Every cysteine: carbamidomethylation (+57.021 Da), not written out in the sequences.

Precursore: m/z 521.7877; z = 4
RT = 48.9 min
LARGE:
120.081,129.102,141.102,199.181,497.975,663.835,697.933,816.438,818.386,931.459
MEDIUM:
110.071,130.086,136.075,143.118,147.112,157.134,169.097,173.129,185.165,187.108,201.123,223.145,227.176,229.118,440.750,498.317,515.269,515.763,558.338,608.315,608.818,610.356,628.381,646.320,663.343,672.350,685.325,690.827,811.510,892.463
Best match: KLDLASLQSVHHFVQSFK, 90%
PTMs: none; Monoisotopic mass: 2083.1215 Da; Precursor error: +0.1 ppm; Share of listed intensity explained: 34%; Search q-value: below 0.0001; Residues whose order the peaks leave open: K1-L7, S9-V10, H12-F17
Matched peaks: [(147.112, "y1"), (892.463, "y7"), (515.269, "y8^2"), (608.315, "y10^2"), (672.350, "y11^2"), (129.102, "y1-18"), (130.086, "y1-17"), (663.343, "y11-18^2"), (663.835, "y11-17^2"), (610.356, "b6-18"), (110.071, "imm. H"), (120.081, "imm. F"), (608.818, "y10^2+i")]

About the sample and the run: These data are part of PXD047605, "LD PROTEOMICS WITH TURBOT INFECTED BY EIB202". organism=Scophthalmus maximus. Recorded for this sample: material: liver lipid droplets; time: 48 hours post-injection; treatment: PBS injection (control). Digestion protease: trypsin. Instrument: Q Exactive HF; fragmentation: HCD.